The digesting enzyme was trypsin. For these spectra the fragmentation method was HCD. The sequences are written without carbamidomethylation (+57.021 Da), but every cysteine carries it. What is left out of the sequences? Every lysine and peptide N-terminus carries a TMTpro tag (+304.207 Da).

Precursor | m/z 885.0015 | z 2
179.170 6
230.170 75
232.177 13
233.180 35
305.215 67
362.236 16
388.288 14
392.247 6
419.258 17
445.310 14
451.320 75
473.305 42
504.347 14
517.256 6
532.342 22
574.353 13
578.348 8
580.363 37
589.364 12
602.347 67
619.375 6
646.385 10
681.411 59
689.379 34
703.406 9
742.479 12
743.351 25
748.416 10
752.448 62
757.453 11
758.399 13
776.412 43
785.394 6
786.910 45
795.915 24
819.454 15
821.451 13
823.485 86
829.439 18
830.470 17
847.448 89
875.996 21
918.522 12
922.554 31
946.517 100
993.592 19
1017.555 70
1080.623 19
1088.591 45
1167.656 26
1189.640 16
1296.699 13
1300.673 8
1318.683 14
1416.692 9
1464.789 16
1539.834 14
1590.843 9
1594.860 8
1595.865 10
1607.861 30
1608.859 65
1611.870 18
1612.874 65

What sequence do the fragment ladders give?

A precursor at m/z 885.0015 with charge 2+ means a neutral mass of 1767.988 Da.

y ladder (C-terminus first), start = water + proton (19.018):
y1 451.320: +432.302 = K(+304.21)
y2 580.363: +129.043 = E
y3 681.411: +101.048 = T
y4 752.448: +71.037 = A
y5 823.485: +71.037 = A
y6 922.554: +99.069 = V
y7 993.592: +71.038 = A
y8 1080.623: +87.031 = S
y9 1167.656: +87.033 = S
y10 1296.699: +129.043 = E
Gap between the last y ion and the whole peptide (MH+): 472.30 = a gap (could be A + P, after taking off the terminal +304.21, in either order)

b series (read from the N-terminus; start 1.007, a proton):
b2 473.305: +472.298 = a gap (could be A + P, after taking off the terminal +304.21, in either order)
b3 602.347: +129.042 = E
b4 689.379: +87.032 = S
b5 776.412: +87.033 = S
b6 847.448: +71.036 = A
b7 946.517: +99.069 = V
b8 1017.555: +71.038 = A
b9 1088.591: +71.036 = A
b10 1189.640: +101.049 = T
b11 1318.683: +129.043 = E
From the last b ion up to MH+ less water: 432.30 = K(+304.21)

So far the sequence reads <472.298>ESSAVAATEK, with masses in place of the unread parts.

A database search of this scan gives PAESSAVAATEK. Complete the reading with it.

472.298 Da is [TMTpro]-PA, whose residues add up to 472.297.
Whole peptide: calculated 1767.986 Da, measured 1767.988.

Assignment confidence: 0.99
Peak assignments:
mz,ion
305.215,intact tag
445.310,a2
451.320,y1
473.305,b2
574.353,a3
580.363,y2
602.347,b3
681.411,y3
689.379,b4
748.416,a5
752.448,y4
758.399,b5-H2O
776.412,b5
819.454,a6
823.485,y5
829.439,b6-H2O
847.448,b6
875.996,prec-H2O^2
918.522,a7
922.554,y6
946.517,b7
993.592,y7
1017.555,b8
1080.623,y8
1088.591,b9
1167.656,y9
1189.640,b10
1296.699,y10
1300.673,b11-H2O
1318.683,b11